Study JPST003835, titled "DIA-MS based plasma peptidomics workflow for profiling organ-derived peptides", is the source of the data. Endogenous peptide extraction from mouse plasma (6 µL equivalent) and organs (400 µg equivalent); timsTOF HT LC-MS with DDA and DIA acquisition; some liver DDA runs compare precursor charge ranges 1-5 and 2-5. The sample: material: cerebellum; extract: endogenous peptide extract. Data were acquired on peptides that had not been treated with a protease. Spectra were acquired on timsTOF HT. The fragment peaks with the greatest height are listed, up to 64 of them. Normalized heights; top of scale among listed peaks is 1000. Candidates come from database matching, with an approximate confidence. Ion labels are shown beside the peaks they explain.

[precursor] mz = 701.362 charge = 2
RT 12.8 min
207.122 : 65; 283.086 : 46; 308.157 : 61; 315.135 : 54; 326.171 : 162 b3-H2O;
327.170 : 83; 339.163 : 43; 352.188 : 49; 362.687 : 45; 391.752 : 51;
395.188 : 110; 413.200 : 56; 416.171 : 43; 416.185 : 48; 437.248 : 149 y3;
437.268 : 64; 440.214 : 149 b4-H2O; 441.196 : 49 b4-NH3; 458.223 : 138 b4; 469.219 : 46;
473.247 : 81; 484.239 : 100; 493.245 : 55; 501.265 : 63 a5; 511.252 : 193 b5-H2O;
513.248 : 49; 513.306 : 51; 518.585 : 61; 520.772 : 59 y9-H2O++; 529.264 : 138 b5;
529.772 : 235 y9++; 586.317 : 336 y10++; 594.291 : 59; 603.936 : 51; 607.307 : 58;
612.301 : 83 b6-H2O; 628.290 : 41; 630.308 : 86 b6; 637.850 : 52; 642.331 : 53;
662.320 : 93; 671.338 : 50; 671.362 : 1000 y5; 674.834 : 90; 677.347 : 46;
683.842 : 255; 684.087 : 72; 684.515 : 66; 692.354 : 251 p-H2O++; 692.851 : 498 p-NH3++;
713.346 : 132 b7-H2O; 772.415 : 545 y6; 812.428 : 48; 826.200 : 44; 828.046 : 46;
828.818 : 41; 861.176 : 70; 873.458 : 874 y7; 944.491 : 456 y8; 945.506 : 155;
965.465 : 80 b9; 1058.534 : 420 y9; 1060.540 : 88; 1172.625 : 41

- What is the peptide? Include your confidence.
  ETLNATTPHYVR
P(correct): 99%

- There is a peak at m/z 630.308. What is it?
  What appears at m/z 630.308 is b6, namely the first 6 residues (ETLNAT), charge 1+.